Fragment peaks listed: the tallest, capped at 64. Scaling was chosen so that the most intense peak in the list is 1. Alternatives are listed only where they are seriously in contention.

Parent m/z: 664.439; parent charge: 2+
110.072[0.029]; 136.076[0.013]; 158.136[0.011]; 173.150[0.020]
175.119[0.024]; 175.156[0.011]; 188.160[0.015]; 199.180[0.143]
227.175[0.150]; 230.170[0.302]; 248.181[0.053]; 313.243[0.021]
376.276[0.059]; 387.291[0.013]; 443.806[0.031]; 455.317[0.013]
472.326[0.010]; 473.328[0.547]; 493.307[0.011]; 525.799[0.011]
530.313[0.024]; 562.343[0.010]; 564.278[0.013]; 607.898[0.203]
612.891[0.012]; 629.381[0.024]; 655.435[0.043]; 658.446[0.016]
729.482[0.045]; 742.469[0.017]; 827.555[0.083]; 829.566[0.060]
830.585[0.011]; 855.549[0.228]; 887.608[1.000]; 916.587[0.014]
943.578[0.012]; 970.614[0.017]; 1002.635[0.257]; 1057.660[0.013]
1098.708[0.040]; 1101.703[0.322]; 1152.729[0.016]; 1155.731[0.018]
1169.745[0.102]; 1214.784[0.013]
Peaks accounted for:
| m/z | ion |
|---|---|
| 199.180 | a2 |
| 227.175 | b2 |
| 230.170 | whole tag |
| 376.276 | y1 |
| 455.317 | y2-H2O |
| 473.328 | y2 |
| 493.307 | y5-NH3++ |
| 530.313 | internal DGK[+229.1629] |
| 607.898 | y7++ |
| 629.381 | internal VDGK[+229.1629] |
| 655.435 | precursor-H2O++ |
| 827.555 | a6 |
| 830.585 | y3 |
| 855.549 | b6 |
| 887.608 | y4 |
| 1002.635 | y5 |
| 1101.703 | y6 |
| 1214.784 | y7 |
Interpretation: ILVDGK[+229.1629]PK[+229.1629] (secure)
Mods: a TMT 6/10/11-plex tag on K6 and a TMT 6/10/11-plex tag on K8 | Monoisotopic mass: 1326.8641 Da | Share of listed intensity explained: 84% | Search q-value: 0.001 | Taxon: Staphylococcus aureus

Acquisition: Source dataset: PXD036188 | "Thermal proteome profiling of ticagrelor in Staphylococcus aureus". The sample comes from Staphylococcus aureus. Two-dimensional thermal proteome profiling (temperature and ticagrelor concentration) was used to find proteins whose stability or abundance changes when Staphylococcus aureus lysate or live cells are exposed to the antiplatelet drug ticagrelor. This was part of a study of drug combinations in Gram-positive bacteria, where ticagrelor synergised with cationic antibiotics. Conditions of this sample: tmt mix: ticagrelor doses and temperatures (2D thermal proteome profiling). The protein sample was treated with trypsin for digestion. Spectra were acquired on Q Exactive.